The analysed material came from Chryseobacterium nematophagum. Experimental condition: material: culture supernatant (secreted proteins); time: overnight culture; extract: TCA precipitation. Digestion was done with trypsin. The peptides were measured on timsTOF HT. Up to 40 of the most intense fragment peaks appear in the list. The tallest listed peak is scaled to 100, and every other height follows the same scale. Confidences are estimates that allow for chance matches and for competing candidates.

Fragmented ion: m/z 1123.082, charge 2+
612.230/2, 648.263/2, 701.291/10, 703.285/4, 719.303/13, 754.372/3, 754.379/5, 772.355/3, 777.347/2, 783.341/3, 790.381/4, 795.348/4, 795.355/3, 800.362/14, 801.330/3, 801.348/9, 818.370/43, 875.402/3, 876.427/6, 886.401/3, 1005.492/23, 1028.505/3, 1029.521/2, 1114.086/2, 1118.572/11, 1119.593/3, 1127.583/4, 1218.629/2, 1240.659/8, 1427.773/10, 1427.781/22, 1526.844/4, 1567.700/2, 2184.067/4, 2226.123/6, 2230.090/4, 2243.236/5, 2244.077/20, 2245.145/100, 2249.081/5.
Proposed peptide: EM[Oxidation]LGSNAVPIVLPIGAEEDFK - high
Modifications: oxidation on M2; Calculated mass: 2244.1348 Da; Backbone bonds with an ion: 7 of 20; Protein: Elongation factor G (fusA, A0A3M7LG00); Location: 164-184
Matched peaks:
- 795.355: y7
- 1005.492: y9 +PI
- 1118.572: y10 +L
- 1427.781: y13 +PIV
- 1526.844: y14 +V
- 648.263: b6
- 719.303: b7 +A
- 818.370: b8 +V
- 1028.505: b10 +PI
- 1127.583: b11 +V
- 1240.659: b12 +L
- 777.347: y7-H2O
- 701.291: b7-H2O
- 754.372: b8-CH4SO
- 800.362: b8-H2O
- 801.348: b8-NH3
- 2245.145: prec